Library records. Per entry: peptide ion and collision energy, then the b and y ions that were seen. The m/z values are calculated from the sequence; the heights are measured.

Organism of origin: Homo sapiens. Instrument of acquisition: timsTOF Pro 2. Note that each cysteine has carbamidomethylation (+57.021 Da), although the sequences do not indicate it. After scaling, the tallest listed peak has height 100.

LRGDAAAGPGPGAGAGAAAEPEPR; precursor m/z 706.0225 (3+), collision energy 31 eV
<pre>
272.172,"23.49" <y2>
327.214,"18.95" <b3>
405.217,"53.03" <b9^2>
433.728,"32.57" <b10^2>
442.241,"20.46" <b4>
449.225,"23.86" <y9^2>
482.254,"42.04" <b11^2>
484.743,"29.54" <y10^2>
498.267,"39.77" <y4>
510.765,"46.97" <b12^2>
513.254,"29.54" <y11^2>
513.278,"30.30" <b5>
546.283,"87.50" <b13^2>
548.773,"15.53" <y12^2>
574.794,"42.04" <b14^2>
584.315,"24.62" <b6>
610.313,"66.31" <b15^2>
625.810,"42.80" <y14^2>
627.310,"60.21" <y5>
638.823,"100.00" <b16^2>
654.321,"8.33" <y15^2>
655.352,"53.03" <b7>
674.342,"65.14" <b17^2>
698.347,"56.05" <y6>
702.847,"23.86" <y16^2>
709.860,"44.70" <b18^2>
712.374,"40.92" <b8>
731.358,"30.30" <y17^2>
745.379,"57.96" <b19^2>
766.876,"49.61" <y18^2>
769.384,"40.16" <y7>
809.426,"18.18" <b9>
809.900,"29.54" <b20^2>
840.421,"31.45" <y8>
866.448,"34.08" <b10>
897.442,"44.70" <y9>
922.948,"35.99" <b22^2>
968.480,"21.59" <y10>
1020.522,"15.53" <b12>
1025.501,"31.45" <y11>
1091.559,"26.15" <b13>
1096.538,"17.42" <y12>
1148.581,"3.79" <b14>
1153.560,"17.42" <y13>
1219.618,"11.74" <b15>
1250.612,"20.84" <y14>
1276.639,"14.01" <b16>
1307.634,"20.84" <y15>
1418.714,"3.79" <b18>
1461.708,"3.79" <y17>
</pre>

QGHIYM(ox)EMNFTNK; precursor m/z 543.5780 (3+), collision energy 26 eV
<pre>
261.156,"50.39" <y2>
323.146,"15.50" <b3>
362.203,"31.01" <y3>
373.668,"80.62" <b6^2>
377.681,"68.99" <y6^2>
436.230,"22.49" <b4>
438.189,"69.78" <b7^2>
509.272,"42.63" <y4>
560.731,"82.18" <b9^2>
597.252,"59.67" <y9^2>
599.294,"41.87" <b5>
623.315,"100.00" <y5>
634.265,"52.73" <b10^2>
722.323,"45.73" <y11^2>
746.329,"90.67" <b6>
750.834,"75.98" <y12^2>
754.355,"96.14" <y6>
875.372,"16.28" <b7>
883.398,"68.99" <y7>
1006.412,"7.75" <b8>
1030.433,"19.38" <y8>
1120.455,"19.38" <b9>
1267.523,"41.09" <b10>
</pre>

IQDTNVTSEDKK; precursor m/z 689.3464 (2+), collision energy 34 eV
<pre>
242.150,"94.14" <b2>
357.177,"88.23" <b3>
390.235,"100.00" <y3>
519.277,"70.61" <y4>
572.267,"63.53" <b5>
606.309,"64.70" <y5>
671.336,"55.27" <b6>
707.357,"55.27" <y6>
806.425,"87.06" <y7>
920.468,"57.67" <y8>
988.458,"31.76" <b9>
1021.516,"52.93" <y9>
1103.485,"69.43" <b10>
1136.543,"29.42" <y10>
1264.602,"32.93" <y11>
</pre>

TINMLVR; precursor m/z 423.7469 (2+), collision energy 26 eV
<pre>
215.139,"12.04" <b2>
274.187,"10.73" <y2>
329.182,"7.72" <b3>
387.271,"13.88" <y3>
460.222,"11.39" <b4>
518.312,"23.43" <y4>
573.307,"5.89" <b5>
632.355,"100.00" <y5>
745.439,"11.39" <y6>
</pre>

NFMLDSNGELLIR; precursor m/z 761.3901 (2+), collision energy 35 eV
<pre>
262.119,"82.57" <b2>
288.203,"73.24" <y2>
393.159,"82.57" <b3>
401.287,"61.62" <y3>
506.243,"100.00" <b4>
514.371,"81.40" <y4>
621.270,"62.79" <b5>
643.414,"27.91" <y5>
700.435,"73.24" <y6>
708.302,"55.81" <b6>
814.478,"44.19" <y7>
901.510,"88.38" <y8>
1008.409,"51.17" <b9>
1016.537,"98.83" <y9>
1129.621,"61.62" <y10>
1260.662,"45.34" <y11>
</pre>

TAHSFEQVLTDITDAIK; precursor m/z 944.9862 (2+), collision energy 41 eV
<pre>
310.151,"73.24" <b3>
331.234,"100.00" <y3>
397.183,"81.69" <b4>
446.261,"53.52" <y4>
544.251,"68.99" <b5>
660.393,"35.21" <y6>
673.294,"63.38" <b6>
775.420,"74.66" <y7>
801.353,"36.62" <b7>
876.467,"28.17" <y8>
900.421,"47.88" <b8>
989.551,"49.29" <y9>
1013.505,"78.86" <b9>
1088.620,"68.99" <y10>
1216.678,"35.21" <y11>
</pre>

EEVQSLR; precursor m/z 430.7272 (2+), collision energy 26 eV
<pre>
259.092,"17.86" <b2>
288.203,"28.56" <y2>
375.235,"88.09" <y3>
486.219,"34.91" <b4>
503.294,"96.04" <y4>
602.362,"100.00" <y5>
731.405,"41.67" <y6>
</pre>

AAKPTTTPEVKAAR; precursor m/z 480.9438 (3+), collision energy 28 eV
<pre>
246.156,"16.76" <y2>
317.193,"6.76" <y3>
368.229,"14.87" <b4>
385.730,"49.73" <y7^2>
436.253,"14.60" <y8^2>
445.288,"51.07" <y4>
469.277,"7.57" <b5>
486.777,"16.21" <y9^2>
537.301,"19.73" <y10^2>
544.357,"24.06" <y5>
570.325,"13.51" <b6>
585.828,"100.00" <y11^2>
649.875,"17.03" <y12^2>
671.372,"16.76" <b7>
673.399,"41.63" <y6>
768.425,"14.87" <b8>
770.452,"33.79" <y7>
871.500,"18.65" <y8>
897.468,"7.30" <b9>
972.547,"16.49" <y9>
996.536,"17.30" <b10>
1073.595,"13.78" <y10>
</pre>

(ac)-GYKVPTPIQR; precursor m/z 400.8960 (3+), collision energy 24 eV
<pre>
257.161,"29.59" <y4^2>
344.687,"17.86" <b6^2>
391.198,"5.61" <b3>
416.262,"55.62" <y3>
513.314,"100.00" <y4>
614.362,"28.05" <y5>
688.366,"38.26" <b6>
785.419,"5.61" <b7>
810.483,"30.10" <y7>
</pre>

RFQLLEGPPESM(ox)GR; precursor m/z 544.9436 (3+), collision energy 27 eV
<pre>
329.705,"84.86" <b5^2>
395.182,"53.47" <y7^2>
432.235,"43.02" <b3>
545.319,"68.60" <b4>
658.404,"63.96" <b5>
692.303,"55.81" <y6>
701.345,"66.26" <b12^2>
787.446,"62.79" <b6>
844.468,"100.00" <b7>
975.420,"66.26" <y9>
</pre>